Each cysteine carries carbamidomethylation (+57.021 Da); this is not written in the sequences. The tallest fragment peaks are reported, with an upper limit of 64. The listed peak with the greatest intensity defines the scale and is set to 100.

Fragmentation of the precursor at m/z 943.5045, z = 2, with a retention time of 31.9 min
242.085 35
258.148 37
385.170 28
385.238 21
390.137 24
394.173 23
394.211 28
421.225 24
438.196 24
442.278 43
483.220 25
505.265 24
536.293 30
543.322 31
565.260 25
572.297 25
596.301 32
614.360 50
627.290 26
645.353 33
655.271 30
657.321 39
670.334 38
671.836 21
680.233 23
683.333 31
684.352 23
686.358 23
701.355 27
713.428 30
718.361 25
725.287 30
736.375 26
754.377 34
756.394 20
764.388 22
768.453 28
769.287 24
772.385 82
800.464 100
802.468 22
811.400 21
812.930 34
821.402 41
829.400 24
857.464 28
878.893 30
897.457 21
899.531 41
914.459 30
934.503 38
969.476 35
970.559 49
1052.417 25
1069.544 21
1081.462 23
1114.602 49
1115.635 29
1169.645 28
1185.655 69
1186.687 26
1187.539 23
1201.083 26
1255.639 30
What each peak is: 442.278 is y4, 543.322 is y5, 614.360 is y6, 683.333 is b8-H2O, 701.355 is b8, 713.428 is y7, 754.377 is b9-H2O, 772.385 is b9, 800.464 is y8, 811.400 is b10-H2O, 829.400 is b10, 857.464 is y19++, 899.531 is y9, 934.503 is parent-H2O++, 969.476 is b12-H2O, 970.559 is y10, 1114.602 is y12, 1185.655 is y13
Sequence: TAGTVGDVAGSAVSVATPVAR
Confidence: 0.99
Mods: none | Theoretical neutral mass: 1884.9905 Da | Error: +2.1 ppm | Explained intensity: 39% | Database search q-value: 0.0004 | Observed mass: 1884.994 Da

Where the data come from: The specimen is from Chlamydomonas reinhardtii. The sample: material: purified mitochondria; extract: immunoprecipitation eluate. The peptides come from proteins digested with trypsin. The instrument was Q Exactive.